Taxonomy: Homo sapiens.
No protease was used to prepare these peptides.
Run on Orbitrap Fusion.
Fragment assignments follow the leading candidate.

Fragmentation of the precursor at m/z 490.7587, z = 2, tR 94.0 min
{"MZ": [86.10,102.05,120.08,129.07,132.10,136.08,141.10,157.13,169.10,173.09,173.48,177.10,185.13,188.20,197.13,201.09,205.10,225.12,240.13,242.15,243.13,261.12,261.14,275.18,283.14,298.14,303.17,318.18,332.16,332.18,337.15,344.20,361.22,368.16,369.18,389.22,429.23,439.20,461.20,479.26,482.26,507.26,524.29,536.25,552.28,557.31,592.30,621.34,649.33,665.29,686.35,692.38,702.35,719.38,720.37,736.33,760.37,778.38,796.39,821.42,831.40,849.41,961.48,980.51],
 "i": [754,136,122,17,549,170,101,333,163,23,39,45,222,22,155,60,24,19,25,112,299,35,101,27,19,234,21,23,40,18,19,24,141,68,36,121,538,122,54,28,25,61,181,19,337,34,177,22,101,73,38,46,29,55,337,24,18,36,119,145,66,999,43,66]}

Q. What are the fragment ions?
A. 132.10 [y1 +I], 261.14 [y2 +E], 332.18 [y3 +A], 429.23 [y4 +P], 592.30 [y5 +Y], 796.39 [y7 +GF], 185.13 [b2 +AL], 242.15 [b3 +G], 389.22 [b4 +F], 552.28 [b5 +Y], 649.33 [b6 +P], 720.37 [b7 +A], 849.41 [b8 +E], 243.13 [y2-H2O], 778.38 [y7-H2O], 702.35 [b7-H2O], 831.40 [b8-H2O], 157.13 [a2], 361.22 [a4], 524.29 [a5], 621.34 [a6], 692.38 [a7], 821.42 [a8], 980.51 [prec], 141.10 [int. PA-CO], 169.10 [int. PA], 173.09 [int. AE-CO], 177.10 [int. GF-CO], 201.09 [int. AE], 205.10 [int. GF], 261.12 [int. YP], 298.14 [int. PAE], 318.18 [int. LGF], 332.16 [int. YPA], 368.16 [int. GFY], 461.20 [int. YPAE], 86.10 [Imm-L/I], 102.05 [Imm-E], 120.08 [Imm-F], 136.08 [Imm-Y]

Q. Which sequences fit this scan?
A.
1. ALGFYPAEI: high

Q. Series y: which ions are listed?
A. y1, y2, y3, y4, y5 and y7.